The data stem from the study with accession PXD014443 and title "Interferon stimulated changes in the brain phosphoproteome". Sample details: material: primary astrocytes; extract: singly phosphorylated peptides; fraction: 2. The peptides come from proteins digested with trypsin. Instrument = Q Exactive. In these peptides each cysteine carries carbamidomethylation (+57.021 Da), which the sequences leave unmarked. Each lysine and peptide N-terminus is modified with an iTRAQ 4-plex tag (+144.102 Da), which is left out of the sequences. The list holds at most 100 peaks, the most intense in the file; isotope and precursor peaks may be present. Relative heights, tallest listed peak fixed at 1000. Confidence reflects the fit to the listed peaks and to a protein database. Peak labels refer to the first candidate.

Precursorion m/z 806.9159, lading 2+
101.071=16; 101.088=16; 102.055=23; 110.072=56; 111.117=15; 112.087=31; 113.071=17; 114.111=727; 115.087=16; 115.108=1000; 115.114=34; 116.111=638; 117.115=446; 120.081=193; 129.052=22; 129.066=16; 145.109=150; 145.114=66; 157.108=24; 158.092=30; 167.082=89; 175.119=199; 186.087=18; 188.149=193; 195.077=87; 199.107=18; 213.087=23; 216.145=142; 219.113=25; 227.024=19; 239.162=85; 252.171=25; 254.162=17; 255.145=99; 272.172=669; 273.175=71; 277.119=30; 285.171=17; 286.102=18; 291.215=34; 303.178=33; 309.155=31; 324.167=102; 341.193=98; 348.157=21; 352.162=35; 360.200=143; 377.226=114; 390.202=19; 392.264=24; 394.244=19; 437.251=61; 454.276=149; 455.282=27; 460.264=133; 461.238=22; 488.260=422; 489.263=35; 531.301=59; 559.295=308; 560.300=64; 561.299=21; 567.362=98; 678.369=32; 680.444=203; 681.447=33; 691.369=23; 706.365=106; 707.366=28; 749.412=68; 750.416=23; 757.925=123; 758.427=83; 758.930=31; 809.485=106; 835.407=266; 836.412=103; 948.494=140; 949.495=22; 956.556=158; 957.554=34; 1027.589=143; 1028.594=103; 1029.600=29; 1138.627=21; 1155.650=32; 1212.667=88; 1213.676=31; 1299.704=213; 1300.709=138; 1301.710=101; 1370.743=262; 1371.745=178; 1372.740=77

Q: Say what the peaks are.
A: 101.071 (imm(Q)); 102.055 (imm(E)); 112.087 (imm(R-17)); 114.111 (reporter); 115.108 (reporter); 115.114 (reporter); 116.111 (reporter); 117.115 (reporter); 120.081 (imm(F)); 145.109 (cleaved tag); 157.108 (y1-18); 158.092 (y1-17); 175.119 (y1); 186.087 (GQ internal); 188.149 (a1); 216.145 (b1); 219.113 (AF internal); 254.162 (y2-18); 255.145 (y2-17); 272.172 (y2); 273.175 (y2 13C); 277.119 (FE internal); 285.171 (b2-18); 303.178 (b2); 341.193 (y3-98); 348.157 (AFE internal); 360.200 (b3); 390.202 (FEL internal); 454.276 (y4-98); 455.282 (y4-98 13C); 460.264 (a4); 461.238 (AFEL internal); 488.260 (b4); 489.263 (b4 13C); 531.301 (a5); 559.295 (b5); 560.300 (b5 13C); 561.299 (b5 13C2); 567.362 (y5-98); 678.369 (a6); 680.444 (y6-98); 681.447 (y6-98 13C); 706.365 (b6); 707.366 (b6 13C); 757.925 (precursor-98^2); 758.427 (precursor-98^2 13C); 758.930 (precursor-98^2 13C2); 809.485 (y7-98); 835.407 (b7); 836.412 (b7 13C); 948.494 (b8); 949.495 (b8 13C); 956.556 (y8-98); 957.554 (y8-98 13C); 1027.589 (y9-98); 1028.594 (y9-98 13C); 1029.600 (y9-98 13C2); 1155.650 (y10-98); 1212.667 (y11-98); 1213.676 (y11-98 13C); 1299.704 (y12-98); 1300.709 (y12-98 13C); 1301.710 (y12-98 13C2)

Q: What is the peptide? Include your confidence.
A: ASGQAFELILS[Phospho]PR [0.99]

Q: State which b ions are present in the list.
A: b1, b2, b3, b4, b5, b6, b7 and b8.

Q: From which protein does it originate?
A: Stathmin (Stmn1, P54227), residues 15 to 27.